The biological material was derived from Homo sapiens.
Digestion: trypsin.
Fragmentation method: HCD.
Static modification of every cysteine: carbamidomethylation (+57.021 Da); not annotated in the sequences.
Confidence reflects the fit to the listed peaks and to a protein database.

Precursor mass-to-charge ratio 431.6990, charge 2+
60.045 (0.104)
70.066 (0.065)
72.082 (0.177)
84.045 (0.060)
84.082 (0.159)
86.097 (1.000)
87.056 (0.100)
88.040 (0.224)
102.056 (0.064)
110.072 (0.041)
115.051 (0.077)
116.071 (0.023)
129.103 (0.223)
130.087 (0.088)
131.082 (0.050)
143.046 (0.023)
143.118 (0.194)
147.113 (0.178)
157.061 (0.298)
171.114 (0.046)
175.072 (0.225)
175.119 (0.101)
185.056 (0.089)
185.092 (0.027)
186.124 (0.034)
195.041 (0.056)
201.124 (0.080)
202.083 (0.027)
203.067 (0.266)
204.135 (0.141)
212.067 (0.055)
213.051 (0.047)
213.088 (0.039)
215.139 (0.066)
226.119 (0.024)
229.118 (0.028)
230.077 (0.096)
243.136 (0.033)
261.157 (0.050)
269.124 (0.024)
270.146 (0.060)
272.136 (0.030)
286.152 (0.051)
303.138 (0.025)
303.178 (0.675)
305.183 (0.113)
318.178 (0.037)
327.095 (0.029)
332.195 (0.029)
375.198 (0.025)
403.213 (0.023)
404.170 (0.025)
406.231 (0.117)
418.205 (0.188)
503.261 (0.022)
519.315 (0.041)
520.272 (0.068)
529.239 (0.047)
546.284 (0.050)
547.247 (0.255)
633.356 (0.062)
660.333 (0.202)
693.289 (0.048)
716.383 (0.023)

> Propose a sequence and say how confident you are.
SDLEDQR (firm)

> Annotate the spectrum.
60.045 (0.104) [a1]
70.066 (0.065) [?]
72.082 (0.177) [?]
84.045 (0.060) [E-18 immonium]
84.082 (0.159) [?]
86.097 (1.000) [L/I immonium]
87.056 (0.100) [?]
88.040 (0.224) [D immonium]
102.056 (0.064) [E immonium]
110.072 (0.041) [?]
115.051 (0.077) [?]
116.071 (0.023) [?]
129.103 (0.223) [?]
130.087 (0.088) [?]
131.082 (0.050) [?]
143.046 (0.023) [?]
143.118 (0.194) [?]
147.113 (0.178) [?]
157.061 (0.298) [?]
171.114 (0.046) [?]
175.072 (0.225) [a2]
175.119 (0.101) [y1]
185.056 (0.089) [b2-18]
185.092 (0.027) [?]
186.124 (0.034) [?]
195.041 (0.056) [?]
201.124 (0.080) [int. DL-28]
202.083 (0.027) [?]
203.067 (0.266) [b2]
204.135 (0.141) [?]
212.067 (0.055) [?]
213.051 (0.047) [?]
213.088 (0.039) [?]
215.139 (0.066) [int. LE-28]
226.119 (0.024) [?]
229.118 (0.028) [int. DL]
230.077 (0.096) [?]
243.136 (0.033) [int. LE]
261.157 (0.050) [?]
269.124 (0.024) [?]
270.146 (0.060) [?]
272.136 (0.030) [?]
286.152 (0.051) [y2-17]
303.138 (0.025) [?]
303.178 (0.675) [y2]
305.183 (0.113) [?]
318.178 (0.037) [?]
327.095 (0.029) [?]
332.195 (0.029) [?]
375.198 (0.025) [?]
403.213 (0.023) [?]
404.170 (0.025) [?]
406.231 (0.117) [?]
418.205 (0.188) [y3]
503.261 (0.022) [?]
519.315 (0.041) [?]
520.272 (0.068) [?]
529.239 (0.047) [y4-18]
546.284 (0.050) [?]
547.247 (0.255) [y4]
633.356 (0.062) [?]
660.333 (0.202) [y5]
693.289 (0.048) [?]
716.383 (0.023) [?]